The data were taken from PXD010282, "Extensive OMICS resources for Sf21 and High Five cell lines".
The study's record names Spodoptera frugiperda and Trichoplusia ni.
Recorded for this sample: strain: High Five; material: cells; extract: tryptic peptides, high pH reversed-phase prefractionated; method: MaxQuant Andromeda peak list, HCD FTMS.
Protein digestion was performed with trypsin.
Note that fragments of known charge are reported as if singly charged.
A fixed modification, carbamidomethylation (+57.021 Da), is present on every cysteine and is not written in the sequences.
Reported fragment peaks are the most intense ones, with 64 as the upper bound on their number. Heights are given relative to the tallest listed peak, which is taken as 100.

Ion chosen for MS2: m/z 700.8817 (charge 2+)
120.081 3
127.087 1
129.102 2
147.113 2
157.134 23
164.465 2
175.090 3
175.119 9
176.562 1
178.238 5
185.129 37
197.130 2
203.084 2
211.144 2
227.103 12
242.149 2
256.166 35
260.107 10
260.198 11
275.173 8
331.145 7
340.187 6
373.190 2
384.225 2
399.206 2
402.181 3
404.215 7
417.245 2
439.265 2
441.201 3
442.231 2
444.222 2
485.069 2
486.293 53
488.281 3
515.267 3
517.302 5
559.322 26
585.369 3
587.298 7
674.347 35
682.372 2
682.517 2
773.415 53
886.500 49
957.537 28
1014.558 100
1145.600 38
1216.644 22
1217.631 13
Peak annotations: 175.119 [y1 +R] | 417.245 [y3 +LE] | 488.281 [y4 +A] | 559.322 [y5 +A] | 674.347 [y6 +D] | 773.415 [y7 +V] | 886.500 [y8 +L] | 957.537 [y9 +A] | 1014.558 [y10 +G] | 1145.600 [y11 +M] | 1216.644 [y12 +A] | 185.129 [b2 +AL] | 256.166 [b3 +A] | 515.267 [b6 +MGA] | 157.134 [a2] | 175.090 [internal-AM-CO] | 203.084 [internal-AM] | 242.149 [internal-GAL] | 260.107 [internal-AMG] | 331.145 [internal-AMGA] | 373.190 [internal-LAMG]
Best hit: ALAMGALVDAALER, probability 0.99
Modified residues: none
Elemental formula: C60H105N17O19S
Precursor error: -0.3 ppm
Intensity explained: 75%
Bond coverage: 11 of 13
Source protein: Signal transducing adapter molecule 1 (LOC113493098, A0A7E5VEJ8)
Position in protein: 326-339
Taxon: Trichoplusia ni
Observed mass: 1399.749 Da
Residues whose order the peaks leave open: A1-L2, L12-E13